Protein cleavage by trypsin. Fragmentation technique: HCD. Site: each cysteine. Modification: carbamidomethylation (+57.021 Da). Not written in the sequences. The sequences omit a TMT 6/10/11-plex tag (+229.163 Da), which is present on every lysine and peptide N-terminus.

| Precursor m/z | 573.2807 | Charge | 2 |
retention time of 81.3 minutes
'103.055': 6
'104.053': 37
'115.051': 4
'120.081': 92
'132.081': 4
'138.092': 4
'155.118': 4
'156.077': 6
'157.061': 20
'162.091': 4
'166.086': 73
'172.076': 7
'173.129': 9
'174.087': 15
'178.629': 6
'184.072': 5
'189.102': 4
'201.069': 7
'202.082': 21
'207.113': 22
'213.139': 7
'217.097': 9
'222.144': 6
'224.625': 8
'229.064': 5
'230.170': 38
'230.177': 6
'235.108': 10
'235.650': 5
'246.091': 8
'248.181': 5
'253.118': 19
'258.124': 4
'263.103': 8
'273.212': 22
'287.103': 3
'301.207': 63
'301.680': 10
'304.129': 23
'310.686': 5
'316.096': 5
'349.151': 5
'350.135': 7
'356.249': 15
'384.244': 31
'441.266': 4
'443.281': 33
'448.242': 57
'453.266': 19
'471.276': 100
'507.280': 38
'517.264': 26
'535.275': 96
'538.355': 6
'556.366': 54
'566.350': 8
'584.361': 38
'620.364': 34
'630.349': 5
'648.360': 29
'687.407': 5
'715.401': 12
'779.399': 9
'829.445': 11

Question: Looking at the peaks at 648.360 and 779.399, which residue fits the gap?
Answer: Delta = 131.039; match: methionine (M) (residue mass 131.040).

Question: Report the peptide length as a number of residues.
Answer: 8 amino acid residues.

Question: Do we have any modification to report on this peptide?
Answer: Yes, list oxidation on M2.

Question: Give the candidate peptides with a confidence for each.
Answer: AM[Oxidation]SIMNSF - firm

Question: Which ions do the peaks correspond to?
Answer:
m/z 471.276: b3-CH4SO
m/z 535.275: b3
m/z 120.081: F immonium
m/z 166.086: y1
m/z 301.207: b1
m/z 448.242: b2
m/z 230.170: whole tag
m/z 507.280: a3
m/z 584.361: b4-CH4SO
m/z 104.053: M immonium
m/z 620.364: a4
m/z 384.244: b2-CH4SO
m/z 648.360: b4
m/z 517.264: b3-H2O
m/z 273.212: a1
m/z 202.082: int NS
m/z 253.118: y2
m/z 174.087: int NS-CO
m/z 715.401: b5-CH4SO
m/z 829.445: b6-CH4SO
m/z 235.108: y2-H2O
m/z 779.399: b5
m/z 246.091: int MN
m/z 350.135: y3-NH3
m/z 630.349: b4-H2O
m/z 349.151: y3-H2O
m/z 184.072: int NS-H2O

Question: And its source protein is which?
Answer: Histone H2B (His2B, P02283), residues 56 to 63.

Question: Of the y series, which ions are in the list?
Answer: y1 and y2.